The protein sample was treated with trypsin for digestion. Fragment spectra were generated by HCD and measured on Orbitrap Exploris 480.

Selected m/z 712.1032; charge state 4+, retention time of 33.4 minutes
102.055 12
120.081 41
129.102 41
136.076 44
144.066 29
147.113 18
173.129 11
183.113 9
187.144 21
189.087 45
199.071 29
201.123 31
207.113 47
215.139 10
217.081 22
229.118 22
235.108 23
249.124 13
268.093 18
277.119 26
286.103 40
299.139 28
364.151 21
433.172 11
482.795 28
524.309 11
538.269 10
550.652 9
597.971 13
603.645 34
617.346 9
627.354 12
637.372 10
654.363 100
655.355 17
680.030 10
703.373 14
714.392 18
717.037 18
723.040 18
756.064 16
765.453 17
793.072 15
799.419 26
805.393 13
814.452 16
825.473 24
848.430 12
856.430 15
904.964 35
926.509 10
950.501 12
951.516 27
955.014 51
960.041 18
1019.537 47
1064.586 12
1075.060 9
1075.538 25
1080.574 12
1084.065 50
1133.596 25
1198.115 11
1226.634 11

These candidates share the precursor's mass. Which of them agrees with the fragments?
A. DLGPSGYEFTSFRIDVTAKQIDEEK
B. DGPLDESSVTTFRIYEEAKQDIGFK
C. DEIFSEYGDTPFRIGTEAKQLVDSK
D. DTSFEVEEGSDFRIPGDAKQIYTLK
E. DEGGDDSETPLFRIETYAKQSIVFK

Answer: D
For the b and y ions, the match counts are 2 for A, 1 for B, 1 for C, 17 for D and 1 for E.

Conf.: 99%
Fragment assignments:
m/z 147.113: y(1)+
m/z 524.309: y(4)+
m/z 765.453: y(6)+
m/z 482.795: y(8)++
m/z 617.346: y(11)++
m/z 825.473: y(14)++
m/z 550.652: y(14)+++
m/z 926.509: y(16)++
m/z 955.014: y(17)++
m/z 1019.537: y(18)++
m/z 680.030: y(18)+++
m/z 1084.065: y(19)++
m/z 723.040: y(19)+++
m/z 1133.596: y(20)++
m/z 756.064: y(20)+++
m/z 1198.115: y(21)++
m/z 217.081: b(2)+
m/z 129.102: y(1)-H2O+
m/z 1075.060: y(19)-H2O++
m/z 1075.538: y(19)-NH3++
m/z 199.071: b(2)-H2O+
m/z 286.103: b(3)-H2O+
m/z 433.172: b(4)-H2O+
m/z 189.087: a(2)+
m/z 187.144: TL-CO internal
m/z 201.123: EV-CO internal
m/z 207.113: SF-CO internal
m/z 215.139: TL internal
m/z 229.118: EV internal
m/z 235.108: SF internal
m/z 249.124: FE-CO internal
m/z 277.119: FE internal
m/z 364.151: SFE internal
m/z 102.055: immonium E
m/z 120.081: immonium F
m/z 136.076: immonium Y